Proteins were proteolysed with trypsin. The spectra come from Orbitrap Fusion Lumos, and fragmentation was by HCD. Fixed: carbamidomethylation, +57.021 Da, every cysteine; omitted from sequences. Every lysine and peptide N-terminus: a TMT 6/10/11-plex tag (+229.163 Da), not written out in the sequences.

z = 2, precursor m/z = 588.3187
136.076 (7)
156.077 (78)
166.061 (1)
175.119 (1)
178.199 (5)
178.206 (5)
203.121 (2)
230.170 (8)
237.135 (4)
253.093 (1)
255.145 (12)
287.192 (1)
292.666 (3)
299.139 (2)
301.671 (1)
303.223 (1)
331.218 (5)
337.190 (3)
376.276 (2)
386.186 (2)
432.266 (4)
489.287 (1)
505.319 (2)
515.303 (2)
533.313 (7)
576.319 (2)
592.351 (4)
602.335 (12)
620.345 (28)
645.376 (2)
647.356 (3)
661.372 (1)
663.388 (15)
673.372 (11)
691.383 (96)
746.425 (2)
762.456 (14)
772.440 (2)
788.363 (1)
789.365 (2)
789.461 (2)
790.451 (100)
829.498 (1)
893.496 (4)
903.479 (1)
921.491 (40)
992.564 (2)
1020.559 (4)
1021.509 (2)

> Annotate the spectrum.
790.451,b6
691.383,b5
156.077,y1
921.491,b7
620.345,b4
663.388,a5
762.456,a6
602.335,b4-18
255.145,y2
673.372,b5-18
230.170,whole tag
533.313,b3
331.218,b1
893.496,a7
432.266,b2
237.135,y2-18
592.351,a4
1020.559,b8
772.440,b6-18
386.186,y3
515.303,b3-18
992.564,a8
505.319,a3
303.223,a1
903.479,b7-18

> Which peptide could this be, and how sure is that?
TTTSAVMVH
Conf.: 99%

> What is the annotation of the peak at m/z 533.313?
The ion at m/z 533.313 is b3, corresponding to the first 3 residues (TTT), charge 1+.

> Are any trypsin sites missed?
Missed sites: 0.